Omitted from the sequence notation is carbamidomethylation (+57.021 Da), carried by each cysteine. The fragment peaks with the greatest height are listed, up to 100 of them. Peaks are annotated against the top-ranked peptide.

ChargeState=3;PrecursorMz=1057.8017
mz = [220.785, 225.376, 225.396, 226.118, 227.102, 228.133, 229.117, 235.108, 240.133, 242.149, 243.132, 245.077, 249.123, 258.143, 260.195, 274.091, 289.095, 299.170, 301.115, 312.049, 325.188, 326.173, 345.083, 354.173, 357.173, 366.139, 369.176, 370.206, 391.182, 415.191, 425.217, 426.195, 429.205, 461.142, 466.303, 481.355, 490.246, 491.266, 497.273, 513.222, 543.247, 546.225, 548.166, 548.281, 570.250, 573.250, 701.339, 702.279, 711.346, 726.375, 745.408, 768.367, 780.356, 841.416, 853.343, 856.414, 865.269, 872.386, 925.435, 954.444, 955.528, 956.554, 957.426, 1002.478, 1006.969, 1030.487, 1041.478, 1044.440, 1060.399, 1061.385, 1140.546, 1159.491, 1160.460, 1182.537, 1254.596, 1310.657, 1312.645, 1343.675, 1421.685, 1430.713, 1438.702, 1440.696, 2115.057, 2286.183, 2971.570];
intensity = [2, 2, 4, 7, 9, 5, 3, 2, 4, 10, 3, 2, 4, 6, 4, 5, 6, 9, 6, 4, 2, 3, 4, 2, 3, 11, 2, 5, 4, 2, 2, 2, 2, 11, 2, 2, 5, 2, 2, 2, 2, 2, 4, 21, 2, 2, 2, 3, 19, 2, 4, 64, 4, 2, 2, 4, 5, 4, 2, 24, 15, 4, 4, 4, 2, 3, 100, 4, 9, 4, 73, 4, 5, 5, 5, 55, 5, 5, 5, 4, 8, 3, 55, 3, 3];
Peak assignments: 1041.478 is y9, 1140.546 is y10, 768.367 is y7, 1310.657 is y12, 954.444 is y8, 548.281 is y5, 711.346 is y6, 461.142 is int CQGD, 242.149 is int QL, 1060.399 is b11, 299.170 is int GQL, 1438.702 is y13, 301.115 is int QGD, 289.095 is int CQ, 1421.685 is y13-NH3, 1254.596 is y24^2, 370.206 is int QLQ, 260.195 is y2, 345.083 is b3-H2O, 491.266 is y4
Ranked matches:
- DSCQGDSGGPVVCN(deam)GQLQGIVSWGYGCALK as its M+1 isotope - about even, 45%
- DSCQ(deam)GDSGGPVVCN(deam)GQLQGIVSWGYGCALK - less likely, 25%
The 1 Da shift has two readings: isotope or deamidation.
Precursor neutral mass: 3170.383 Da (M+1 peak)

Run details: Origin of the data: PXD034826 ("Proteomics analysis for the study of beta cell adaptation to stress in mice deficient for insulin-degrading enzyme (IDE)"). Species: Mus musculus. The study asks how deficiency of insulin-degrading enzyme (IDE) affects protein homeostasis and the unfolded protein response in pancreatic beta cells. Islets from three IDE knockout and three wild-type non-obese diabetic (NOD) mice were compared by label-free proteomics, each sample injected three times. Sample details: strain: NOD; material: pancreatic islets. Protease for the digest: trypsin. The instrument used was timsTOF. Where isotope peaks gave a fragment's charge, it was converted to its singly charged m/z.